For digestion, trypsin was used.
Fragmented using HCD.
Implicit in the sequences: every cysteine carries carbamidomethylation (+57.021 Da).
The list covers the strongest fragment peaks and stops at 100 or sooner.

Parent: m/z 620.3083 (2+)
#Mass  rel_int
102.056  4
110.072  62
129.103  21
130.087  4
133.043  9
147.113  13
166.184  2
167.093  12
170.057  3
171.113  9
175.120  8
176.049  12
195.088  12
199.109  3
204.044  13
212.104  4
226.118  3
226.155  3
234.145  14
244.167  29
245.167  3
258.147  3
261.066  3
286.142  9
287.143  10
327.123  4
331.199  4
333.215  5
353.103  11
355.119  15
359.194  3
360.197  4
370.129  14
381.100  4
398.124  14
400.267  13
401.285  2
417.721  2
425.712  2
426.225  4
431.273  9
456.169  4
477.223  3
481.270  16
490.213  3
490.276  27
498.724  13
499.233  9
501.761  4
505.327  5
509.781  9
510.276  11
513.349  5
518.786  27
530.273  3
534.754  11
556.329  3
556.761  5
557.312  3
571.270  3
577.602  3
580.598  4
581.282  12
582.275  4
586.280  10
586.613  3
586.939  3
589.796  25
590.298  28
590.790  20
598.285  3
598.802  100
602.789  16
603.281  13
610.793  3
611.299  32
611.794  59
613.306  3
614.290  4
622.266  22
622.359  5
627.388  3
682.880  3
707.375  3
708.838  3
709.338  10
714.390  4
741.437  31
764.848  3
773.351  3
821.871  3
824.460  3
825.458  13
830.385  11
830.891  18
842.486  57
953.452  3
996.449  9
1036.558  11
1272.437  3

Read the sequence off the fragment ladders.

The precursor at m/z 620.3083, charge 2+, has a neutral mass of 1238.602 Da.

y fragments, read from the C-terminus, starting with one water and one proton (19.018):
y1 147.113: +128.095 = K
y2 244.167: +97.054 = P
y3 400.267: +156.100 = R
y4 513.349: +113.082 = L/I
y5 627.388: +114.039 = N
y6 741.437: +114.049 = N
y7 842.486: +101.049 = T
y9 1036.558: +194.072 = a mass that would fit G + H
From the last y ion up to MH+: 203.05 = C(+57.02) with the terminal +43.01

b-ion ladder, read starting at the N-terminus, from a single proton (1.007):
b1 204.044: +203.037 = C(+57.02) with the terminal +43.01
b2 261.066: +57.022 = G
b3 398.124: +137.058 = H
b(n) 996.449: +598.325 = residues not identified by this step
From the last b ion to the whole peptide (MH+, less water): 225.15 = a mass that would fit K + P

The peptide comes out as (carb)-CGHTNNLRPK, calculated mass 1238.594 Da. The ladders do not distinguish L from I.

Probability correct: 99%
Fragment ions: y1 = 147.113 | y2 = 244.167 | y3 = 400.267 | y4 = 513.349 | y5 = 627.388 | y6 = 741.437 | y7 = 842.486 | y8++ = 490.276 | y9 = 1036.558 | y9++ = 518.786 | b1 = 204.044 | b2 = 261.066 | b3 = 398.124 | b8 = 996.449 | b8++ = 498.724 | y1-H2O = 129.103 | y1-NH3 = 130.087 | y2-H2O = 226.155 | y7-NH3 = 825.458 | y8-H2O++ = 481.270 | y9-H2O++ = 509.781 | y9-NH3++ = 510.276 | b8-NH3++ = 490.213 | a1 = 176.049 | a3 = 370.129 | p-H2O++ = 611.299 | p-NH3++ = 611.794 | internal GH-CO = 167.093 | internal GH = 195.088 | imm H = 110.072 | imm C(cam) = 133.043